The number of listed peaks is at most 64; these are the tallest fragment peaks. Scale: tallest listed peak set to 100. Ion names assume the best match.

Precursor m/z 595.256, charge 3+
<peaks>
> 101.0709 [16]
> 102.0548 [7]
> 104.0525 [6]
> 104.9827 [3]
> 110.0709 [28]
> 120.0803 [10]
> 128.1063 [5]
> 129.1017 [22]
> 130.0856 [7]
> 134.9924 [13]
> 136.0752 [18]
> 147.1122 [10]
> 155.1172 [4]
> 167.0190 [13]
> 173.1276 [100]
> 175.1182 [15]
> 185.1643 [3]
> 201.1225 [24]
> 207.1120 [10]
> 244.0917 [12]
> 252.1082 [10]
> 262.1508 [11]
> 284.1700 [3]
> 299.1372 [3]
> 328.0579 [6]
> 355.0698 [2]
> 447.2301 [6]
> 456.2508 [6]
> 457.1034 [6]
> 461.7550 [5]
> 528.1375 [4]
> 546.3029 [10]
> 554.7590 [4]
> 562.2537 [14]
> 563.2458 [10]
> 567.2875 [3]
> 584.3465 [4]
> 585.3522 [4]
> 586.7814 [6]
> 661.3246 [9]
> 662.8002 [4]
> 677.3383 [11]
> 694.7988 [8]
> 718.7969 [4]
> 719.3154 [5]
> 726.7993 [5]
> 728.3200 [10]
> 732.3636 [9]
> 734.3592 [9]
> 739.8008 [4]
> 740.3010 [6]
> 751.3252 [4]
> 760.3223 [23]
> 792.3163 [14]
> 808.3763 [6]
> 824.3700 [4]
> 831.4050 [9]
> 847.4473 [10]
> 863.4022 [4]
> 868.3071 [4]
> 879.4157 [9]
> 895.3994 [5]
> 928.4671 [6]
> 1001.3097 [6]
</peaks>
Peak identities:
y1 +R 175.1182
y6 546.3029
y7 +M 677.3383
y8 +M[Oxidation] 824.3700
y9 +A 895.3994
y14²⁺ 726.7993
y15²⁺ +M 792.3163
b2 +TV 201.1225
y9-CH4SO 831.4050
y14-CH4SO²⁺ 694.7988
y15-CH4SO²⁺ 760.3223
a2 173.1276
imm. E 102.0548
imm. M 104.0525
imm. H 110.0709
Match: TVMSEM[Oxidation]GHAM[Oxidation]MGSGVAR, low; or TVM[Oxidation]SEM[Oxidation]GHAMMGSGVAR, very low; or TVM[Oxidation]SEMGHAM[Oxidation]MGSGVAR, very low
Taxon: Vibrio cholerae
Observed mass: 1782.746 Da

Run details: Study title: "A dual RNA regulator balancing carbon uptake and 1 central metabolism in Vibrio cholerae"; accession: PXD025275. The origin of the sample is Vibrio cholerae O1 biovar El Tor str. N16961. Anti-FLAG co-immunoprecipitation from mid-log LB cultures; SP3 cleanup, reduction, alkylation, trypsin digestion; nanoLC on Acclaim PepMap C18 (50 cm) coupled to Q Exactive Plus; Proteome Discoverer SequestHT search. enzyme=trypsin. Instrument: Q Exactive Plus (fragmentation by HCD).